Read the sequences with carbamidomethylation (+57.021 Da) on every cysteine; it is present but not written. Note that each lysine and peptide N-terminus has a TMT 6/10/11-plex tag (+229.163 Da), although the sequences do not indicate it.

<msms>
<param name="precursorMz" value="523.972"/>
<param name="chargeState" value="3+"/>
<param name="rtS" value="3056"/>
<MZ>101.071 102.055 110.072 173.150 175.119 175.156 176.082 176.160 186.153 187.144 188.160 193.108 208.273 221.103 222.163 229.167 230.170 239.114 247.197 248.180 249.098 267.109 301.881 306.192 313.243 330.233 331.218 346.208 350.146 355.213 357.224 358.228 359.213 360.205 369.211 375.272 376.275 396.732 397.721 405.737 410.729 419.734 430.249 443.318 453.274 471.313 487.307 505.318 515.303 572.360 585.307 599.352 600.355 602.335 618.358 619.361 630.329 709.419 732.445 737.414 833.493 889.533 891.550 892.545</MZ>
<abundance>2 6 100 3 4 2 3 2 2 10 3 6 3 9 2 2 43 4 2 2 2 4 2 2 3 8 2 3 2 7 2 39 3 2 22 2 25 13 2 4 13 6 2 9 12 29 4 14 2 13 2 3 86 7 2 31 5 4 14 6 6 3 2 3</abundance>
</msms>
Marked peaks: 376.275 = y1+; 505.318 = y2+; 619.361 = y3+; 732.445 = y4+; 833.493 = y5+; 358.228 = b1+; 471.313 = b2+; 600.355 = b3+; 737.414 = b4+; 369.211 = b4++; 419.734 = b5++; 487.307 = y2-H2O+; 602.335 = y3-NH3+; 360.205 = b4-H2O++; 410.729 = b5-H2O++; 330.233 = a1+; 443.318 = a2+; 572.360 = a3+; 709.419 = a4+; 221.103 = internal HT-H2O; 239.114 = internal HT; 249.098 = internal EH-H2O; 267.109 = internal EH; 101.071 = Q immonium; 102.055 = E immonium; 110.072 = H immonium; 230.170 = whole tag
First choice: QIEHTLNEK
Estimated probability: 99%
Backbone bonds with an ion: 8 of 8; Residues the ladder does not order: none

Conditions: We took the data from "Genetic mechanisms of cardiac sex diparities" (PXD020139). Source species: Mus musculus. The sample: material: heart; mixed conditions: sexes and strains or genotypes in one TMT set; fraction: 3. enzyme=trypsin. Acquired on Q Exactive HF with HCD.